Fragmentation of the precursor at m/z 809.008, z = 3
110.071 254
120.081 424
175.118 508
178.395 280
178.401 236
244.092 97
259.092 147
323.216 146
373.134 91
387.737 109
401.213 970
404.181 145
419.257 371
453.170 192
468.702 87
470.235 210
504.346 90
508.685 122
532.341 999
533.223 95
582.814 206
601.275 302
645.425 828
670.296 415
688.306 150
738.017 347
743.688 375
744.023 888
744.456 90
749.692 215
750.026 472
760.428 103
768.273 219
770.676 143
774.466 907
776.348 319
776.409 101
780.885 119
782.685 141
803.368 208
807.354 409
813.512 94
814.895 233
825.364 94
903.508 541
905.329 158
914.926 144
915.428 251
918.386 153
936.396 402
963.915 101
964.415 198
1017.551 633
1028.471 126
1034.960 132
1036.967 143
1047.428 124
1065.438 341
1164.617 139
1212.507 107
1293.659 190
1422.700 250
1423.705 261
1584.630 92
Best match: [+304.2071]-NLLEENFEEHS[+79.9663]MS[+79.9663]PER
Confidence in the match: near certain
Elemental formula: C90[13C]7H152N24[15N]2O40P2S; Theoretical neutral mass: 2424.0031 Da; Explained intensity: 55%; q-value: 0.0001; Taxon: Homo sapiens; Order not shown by the fragments: H10-S13, P14-E15
Fragment assignments: y1 175.118, y3 401.213, b1 419.257, b2 532.341, b3 645.425, b4 774.466, b5 903.508, b6 1017.551, b7 1164.617, b8 1293.659, b9 1422.700, y4-H3PO4 470.235, y5-H3PO4 601.275, y6-H3PO4 768.273, y7-H3PO4 905.329, y7-H3PO4++ 453.170, b11-H3PO4++ 814.895, b13-H3PO4++ 963.915, a2 504.346, prec-H3PO4+++ 776.348, int. EN 244.092, int. EE 259.092, int. EEN 373.134, imm. H 110.071, imm. F 120.081, b13-H3PO4++ iso1 964.415, b9 iso1 1423.705

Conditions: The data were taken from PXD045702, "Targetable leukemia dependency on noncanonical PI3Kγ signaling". The biological source of the sample is Homo sapiens. Urea lysis, reduction/alkylation, LysC/trypsin digestion, TMTpro-18plex labelling, Fe-NTA phosphopeptide enrichment (mini-phos), StageTip desalting; nanoLC on Accucore C18 column, Orbitrap Fusion Lumos with FAIMSpro, high-resolution MS2. Sample details: extract: phosphopeptide enrichment (Fe-NTA). The enzyme used for digestion was trypsin. Instrument = Orbitrap Fusion Lumos; fragmentation = HCD.